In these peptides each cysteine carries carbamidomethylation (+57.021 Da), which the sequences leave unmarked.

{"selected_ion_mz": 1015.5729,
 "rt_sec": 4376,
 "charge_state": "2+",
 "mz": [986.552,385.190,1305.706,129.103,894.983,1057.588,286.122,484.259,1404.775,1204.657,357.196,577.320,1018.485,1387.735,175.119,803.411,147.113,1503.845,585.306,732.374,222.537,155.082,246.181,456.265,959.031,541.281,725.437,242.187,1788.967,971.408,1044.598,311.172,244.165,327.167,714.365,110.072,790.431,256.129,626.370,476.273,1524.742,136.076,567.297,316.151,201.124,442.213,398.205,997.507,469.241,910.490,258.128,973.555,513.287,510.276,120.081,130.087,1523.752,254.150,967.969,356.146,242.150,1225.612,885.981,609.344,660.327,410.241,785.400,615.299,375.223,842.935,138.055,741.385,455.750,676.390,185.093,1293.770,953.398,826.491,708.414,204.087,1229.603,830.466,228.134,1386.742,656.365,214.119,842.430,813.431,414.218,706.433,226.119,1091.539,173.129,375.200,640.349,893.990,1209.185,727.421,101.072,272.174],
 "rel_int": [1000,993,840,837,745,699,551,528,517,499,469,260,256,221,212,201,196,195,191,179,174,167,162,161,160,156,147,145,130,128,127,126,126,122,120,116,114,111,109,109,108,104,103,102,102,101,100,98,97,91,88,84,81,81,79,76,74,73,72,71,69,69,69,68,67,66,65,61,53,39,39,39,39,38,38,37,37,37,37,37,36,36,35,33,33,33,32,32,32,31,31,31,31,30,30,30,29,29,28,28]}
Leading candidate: LKPGMVVTFAPVNVTTEVK (99%)
PTMs: none
Molecular formula: C93H156N22O26S
Calculated mass: 2029.1282 Da
Mass error: +1.5 ppm
Matched intensity: 67%
Matched peaks: 120.081 is imm F, 129.103 is y1-H2O, 130.087 is y1-NH3, 147.113 is y1, 155.082 is int. PG, 173.129 is int. VT-CO, 201.124 is int. VT, 214.119 is int. VN, 242.187 is b2, 246.181 is y2, 286.122 is int. PGM, 311.172 is int. PVN, 375.223 is y3, 385.190 is int. PGMV, 410.241 is int. PVNV, 414.218 is int. KPGM, 476.273 is y4, 484.259 is int. PGMVV, 510.276 is b5-NH3, 577.320 is y5, 585.306 is int. PGMVVT, 609.344 is b6-NH3, 626.370 is b6, 676.390 is y6, 708.414 is b7-NH3, 725.437 is b7, 727.421 is b14++, 790.431 is y7, 826.491 is b8, 885.981 is y17-H2O++, 894.983 is y17++, 959.031 is y18++, 973.555 is b9, 986.552 is y9, 1044.598 is b10, 1057.588 is y10, 1204.657 is y11, 1305.706 is y12, 1404.775 is y13, 1503.845 is y14, 1788.967 is y17

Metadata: The specimen is from Homo sapiens. Fragmentation method: HCD.